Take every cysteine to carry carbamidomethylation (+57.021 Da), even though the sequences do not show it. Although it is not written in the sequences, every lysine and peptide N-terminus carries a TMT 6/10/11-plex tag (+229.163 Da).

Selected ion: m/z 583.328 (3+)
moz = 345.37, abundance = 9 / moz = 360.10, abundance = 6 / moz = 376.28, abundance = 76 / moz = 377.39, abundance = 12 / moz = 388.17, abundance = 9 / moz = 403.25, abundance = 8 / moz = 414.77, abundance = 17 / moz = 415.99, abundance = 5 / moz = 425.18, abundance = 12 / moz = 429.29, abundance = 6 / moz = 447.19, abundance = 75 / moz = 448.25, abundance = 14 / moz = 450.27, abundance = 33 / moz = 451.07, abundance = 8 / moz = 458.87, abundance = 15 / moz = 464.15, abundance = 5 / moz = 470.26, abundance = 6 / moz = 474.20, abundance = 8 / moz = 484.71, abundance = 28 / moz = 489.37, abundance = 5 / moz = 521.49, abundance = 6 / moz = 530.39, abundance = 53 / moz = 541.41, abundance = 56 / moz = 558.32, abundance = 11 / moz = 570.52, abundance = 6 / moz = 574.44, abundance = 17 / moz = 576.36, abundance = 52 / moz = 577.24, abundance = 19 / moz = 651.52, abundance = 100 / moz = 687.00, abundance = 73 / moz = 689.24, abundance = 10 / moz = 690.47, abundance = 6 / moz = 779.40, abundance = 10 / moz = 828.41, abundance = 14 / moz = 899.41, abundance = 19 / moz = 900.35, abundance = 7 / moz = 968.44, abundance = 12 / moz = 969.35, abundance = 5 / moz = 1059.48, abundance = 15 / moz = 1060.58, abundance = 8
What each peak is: y4^2 (345.37); y1 (376.28); y1 13C (377.39); b5^2 (414.77); y5^2 (425.18); y2-H2O (429.29); y2 (447.19); y2 13C (448.25); b6^2 (450.27); b2-H2O (470.26); b7-H2O^2 (521.49); b7^2 (530.39); y3-H2O (558.32); y8^2 (574.44); y3 (576.36); y3 13C (577.24); b9^2 (651.52); b10^2 (687.00); y4 (689.24); b5 (828.41); b6 (899.41); b6 13C (900.35); b7 (1059.48); b7 13C (1060.58)
Proposed peptide: EEINIACIEAK
Match probability: 99%
Modified residues: only the fixed ones
Formula: C70[13C]8H132N16[15N]2O24S
Monoisotopic mass: 1746.9592 Da
Explained intensity: 78%
Backbone bonds with an ion: 7 of 10
From protein: Alpha-catulin (CTNNAL1, Q9UBT7)
Residues: 98-108
Organism: Homo sapiens
Measured neutral mass: 1746.962 Da

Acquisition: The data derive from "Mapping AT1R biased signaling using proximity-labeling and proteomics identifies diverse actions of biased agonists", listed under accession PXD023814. The specimen is from Homo sapiens. Sample conditions: material: cells (streptavidin-enriched proximity-labeled proteins); genotype: doxycycline-inducible AT1R-APEX overexpression; extract: biotin-streptavidin enrichment; method: TMT multiplexed labeling, Orbitrap. Enzymatic digestion was performed using trypsin. Tandem mass spectra were obtained by CID. Fragment tolerance: 0.5 m/z.